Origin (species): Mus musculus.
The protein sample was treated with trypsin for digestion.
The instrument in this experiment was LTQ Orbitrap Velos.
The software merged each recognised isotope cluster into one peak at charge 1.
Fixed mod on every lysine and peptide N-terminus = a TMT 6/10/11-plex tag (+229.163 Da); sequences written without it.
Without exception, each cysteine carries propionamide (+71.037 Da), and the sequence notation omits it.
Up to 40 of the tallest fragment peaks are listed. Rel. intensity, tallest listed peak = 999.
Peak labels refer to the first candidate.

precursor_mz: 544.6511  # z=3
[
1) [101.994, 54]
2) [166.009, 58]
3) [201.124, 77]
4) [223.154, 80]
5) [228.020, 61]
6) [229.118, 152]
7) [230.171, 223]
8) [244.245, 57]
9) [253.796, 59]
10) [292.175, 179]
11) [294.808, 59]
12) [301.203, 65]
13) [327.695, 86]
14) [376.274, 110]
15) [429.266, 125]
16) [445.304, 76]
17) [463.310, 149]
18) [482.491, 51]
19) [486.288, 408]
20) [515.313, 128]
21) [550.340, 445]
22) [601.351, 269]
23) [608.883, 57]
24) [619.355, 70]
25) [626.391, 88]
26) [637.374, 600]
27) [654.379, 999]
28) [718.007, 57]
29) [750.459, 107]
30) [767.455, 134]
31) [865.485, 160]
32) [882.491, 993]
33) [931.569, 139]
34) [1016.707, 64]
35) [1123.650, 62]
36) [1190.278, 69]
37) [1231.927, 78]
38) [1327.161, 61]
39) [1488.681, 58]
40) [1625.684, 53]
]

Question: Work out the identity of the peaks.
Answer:
ion	m/z
y1	376.274
y2	463.310
y3	550.340
y4	637.374
y5	750.459
y6	865.485
b2	429.266
b3	486.288
b5	654.379
b6	767.455
b7	882.491
y2-H2O	445.304
y2-H2O 2+	223.154
y4-H2O	619.355
internal LS	201.124
internal ID	229.118
whole tag	230.171

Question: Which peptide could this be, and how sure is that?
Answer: AQGPAIDLSSSK (confident, 99%)

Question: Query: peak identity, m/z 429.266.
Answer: m/z 429.266 = b2; the first 2 residues (AQ), charge 1+.